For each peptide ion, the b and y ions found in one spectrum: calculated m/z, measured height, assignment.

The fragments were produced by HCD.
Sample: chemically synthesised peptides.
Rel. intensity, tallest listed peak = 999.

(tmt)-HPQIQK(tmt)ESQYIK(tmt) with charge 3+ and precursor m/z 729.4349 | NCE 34
367.229	669	b1
376.276	180	y1
464.282	10	b2
489.360	70	y2
592.340	30	b3
595.874	20	b6++
652.423	60	y3
660.395	70	b7++
677.411	60	y7++
703.911	30	b8++
705.424	30	b4
741.440	60	y8++
767.941	50	b9++
780.482	30	y4
797.982	50	y9++
833.483	30	b5
849.472	50	b10++
862.011	50	y10++
867.514	70	y5
906.014	30	b11++
910.538	999	y11++
996.556	30	y6

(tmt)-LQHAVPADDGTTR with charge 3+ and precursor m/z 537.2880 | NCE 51
175.119	120	y1
276.167	30	y2
304.690	130	b3++
340.208	10	b4++
343.254	480	b1
434.236	230	y4
471.313	999	b2
549.263	80	y5
608.372	100	b3
664.290	20	y6
679.409	20	b4
735.327	30	y7
832.380	30	y8

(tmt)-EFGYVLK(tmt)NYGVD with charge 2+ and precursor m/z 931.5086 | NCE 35
359.213	999	b1
506.281	330	b2
563.303	380	b3
648.392	470	b7++
705.413	619	b8++
726.366	659	b4
786.945	360	b9++
815.456	639	b10++
825.434	549	b5
864.990	220	b11++
924.499	260	y6
938.518	330	b6
1037.583	200	y7
1136.651	100	y8
1295.776	30	b7
1299.715	40	y9
1356.736	60	y10
1503.804	40	y11
1572.883	30	b9

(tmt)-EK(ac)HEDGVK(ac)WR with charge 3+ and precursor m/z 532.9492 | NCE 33
175.119	280	y1
266.156	30	y3++
315.690	20	y4++
333.692	999	b3++
359.213	300	b1
361.198	220	y2
398.214	599	b4++
455.727	569	b5++
484.238	320	b6++
529.318	659	b2
531.304	539	y3
534.765	140	y8++
618.825	30	b8++
619.817	130	y9++
630.372	110	y4
666.377	250	b3
687.394	609	y5
711.864	20	b9++
795.420	20	b4
802.421	539	y6
910.447	20	b5
931.463	270	y7
1066.537	20	b7
1068.522	30	y8

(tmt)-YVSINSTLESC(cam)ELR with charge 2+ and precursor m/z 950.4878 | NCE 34
175.119	389	y1
288.203	416	y2
393.234	999	b1
417.246	55	y3
492.302	597	b2
577.276	42	y4
579.334	458	b3
664.308	333	y5
692.418	208	b4
793.351	83	y6
806.461	153	b5
893.493	83	b6
906.435	83	y7
994.541	97	b7
1007.483	55	y8
1094.515	111	y9
1107.625	83	b8
1208.558	194	y10
1236.667	97	b9
1321.642	97	y11
1408.674	278	y12
1507.742	139	y13
1725.857	42	b13

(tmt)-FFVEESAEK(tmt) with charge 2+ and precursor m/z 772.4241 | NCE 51
332.197	20	y4++
376.276	160	y1
377.239	999	b1
505.318	50	y2
524.307	440	b2
576.355	20	y3
623.375	110	b3
663.387	20	y4
752.418	80	b4
881.461	20	b5

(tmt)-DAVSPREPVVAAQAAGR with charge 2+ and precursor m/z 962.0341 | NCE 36
175.119	90	y1
232.140	20	y2
303.178	20	y3
345.197	60	b1
374.215	20	y4
416.234	70	b2
502.273	10	y5
515.303	90	b3
573.310	20	y6
602.335	90	b4
640.364	30	b10++
644.347	30	y7
661.370	80	y13++
675.883	20	b11++
704.886	30	y14++
711.401	30	b12++
743.416	20	y8
754.421	20	y15++
775.430	110	b13++
789.939	999	y16++
810.949	90	b14++
846.468	70	b15++
855.489	20	b6
874.978	50	b16++
939.537	180	y10
984.531	40	b7
1068.580	50	y11
1279.721	20	b10
1321.734	10	y13
1350.758	10	b11
1421.795	20	b12
1549.854	10	b13
1748.949	30	b16

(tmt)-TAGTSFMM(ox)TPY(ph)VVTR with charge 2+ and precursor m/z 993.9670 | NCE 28
175.119	559	y1
276.167	430	y2
331.218	519	b1
375.235	250	y3
402.255	599	b2
459.276	250	b3
474.303	70	y4
560.324	330	b4
647.356	340	b5
794.425	390	b6
814.386	999	y6
915.434	460	y7
925.465	260	b7
1062.469	40	y8
1072.500	240	b8
1173.548	400	b9
1193.509	130	y9
1340.578	100	y10
1427.610	50	y11
1656.716	50	y14

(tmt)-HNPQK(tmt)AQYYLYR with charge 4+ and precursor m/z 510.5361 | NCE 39
175.119	519	y1
184.118	100	b1++
241.140	430	b2++
289.666	200	b3++
338.182	200	y2
353.695	110	b4++
355.219	270	b5+++
367.229	989	b1
378.898	190	b6+++
421.584	50	b7+++
451.266	320	y3
481.272	999	b2
520.291	50	y10+++
532.324	180	b5++
567.843	160	b6++
614.330	430	y4
631.872	120	b7++
667.377	410	y8++
713.404	40	b8++
731.406	110	y9++
777.393	430	y5
779.933	140	y10++
905.452	140	y6
976.489	140	y7